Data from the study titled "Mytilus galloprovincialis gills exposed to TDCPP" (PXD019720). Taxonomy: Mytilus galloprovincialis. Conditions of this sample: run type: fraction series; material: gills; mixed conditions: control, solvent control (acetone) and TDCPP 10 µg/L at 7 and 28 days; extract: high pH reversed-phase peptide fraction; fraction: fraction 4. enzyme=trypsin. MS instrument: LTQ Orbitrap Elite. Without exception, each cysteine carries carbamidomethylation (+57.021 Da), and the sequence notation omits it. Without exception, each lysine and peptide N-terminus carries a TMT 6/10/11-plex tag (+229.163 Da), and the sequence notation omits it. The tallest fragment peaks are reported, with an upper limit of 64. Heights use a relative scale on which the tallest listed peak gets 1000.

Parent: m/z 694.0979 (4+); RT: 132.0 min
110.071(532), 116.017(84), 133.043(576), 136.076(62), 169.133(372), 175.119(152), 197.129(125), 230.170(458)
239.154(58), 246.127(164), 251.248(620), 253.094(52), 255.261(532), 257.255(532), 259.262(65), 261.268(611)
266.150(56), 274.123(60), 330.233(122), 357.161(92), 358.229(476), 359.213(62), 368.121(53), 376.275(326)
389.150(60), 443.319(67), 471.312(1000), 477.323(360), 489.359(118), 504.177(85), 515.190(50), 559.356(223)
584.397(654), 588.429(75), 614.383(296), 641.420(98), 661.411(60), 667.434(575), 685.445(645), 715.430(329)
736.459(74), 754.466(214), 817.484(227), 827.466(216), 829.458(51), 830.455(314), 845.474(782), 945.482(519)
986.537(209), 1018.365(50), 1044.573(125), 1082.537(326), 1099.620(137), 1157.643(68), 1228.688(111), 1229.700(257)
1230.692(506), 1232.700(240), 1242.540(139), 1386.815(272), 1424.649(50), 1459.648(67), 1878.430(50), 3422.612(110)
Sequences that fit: {"QLLTCPVCLDDFHDDTHTK": "99%"}
Matched intensity: 62%
Bonds covered: 12 of 18
Precursor neutral mass: 2772.362 Da
Matched peaks:
110.071(532) Imm-H, 116.017(84) n/a, 133.043(576) Imm-C(cam), 136.076(62) n/a, 169.133(372) internal-PV-CO, 175.119(152) n/a, 197.129(125) internal-PV, 230.170(458) whole tag
239.154(58) n/a, 246.127(164) internal-CL-CO, 251.248(620) n/a, 253.094(52) internal-HD, 255.261(532) n/a, 257.255(532) n/a, 259.262(65) n/a, 261.268(611) n/a
266.150(56) n/a, 274.123(60) internal-CL, 330.233(122) a1, 357.161(92) internal-CPV, 358.229(476) b1, 359.213(62) n/a, 368.121(53) internal-HDD, 376.275(326) y1
389.150(60) internal-CLD, 443.319(67) a2, 471.312(1000) b2, 477.323(360) y2, 489.359(118) n/a, 504.177(85) internal-CLDD, 515.190(50) internal-DDFH, 559.356(223) n/a
584.397(654) b3, 588.429(75) n/a, 614.383(296) y3, 641.420(98) n/a, 661.411(60) n/a, 667.434(575) b4-H2O, 685.445(645) b4, 715.430(329) y4
736.459(74) n/a, 754.466(214) n/a, 817.484(227) a5, 827.466(216) b5-H2O, 829.458(51) n/a, 830.455(314) y5, 845.474(782) b5, 945.482(519) y6
986.537(209) n/a, 1018.365(50) n/a, 1044.573(125) n/a, 1082.537(326) y7, 1099.620(137) n/a, 1157.643(68) n/a, 1228.688(111) n/a, 1229.700(257) n/a
1230.692(506) n/a, 1232.700(240) n/a, 1242.540(139) n/a, 1386.815(272) n/a, 1424.649(50) n/a, 1459.648(67) n/a, 1878.430(50) n/a, 3422.612(110) n/a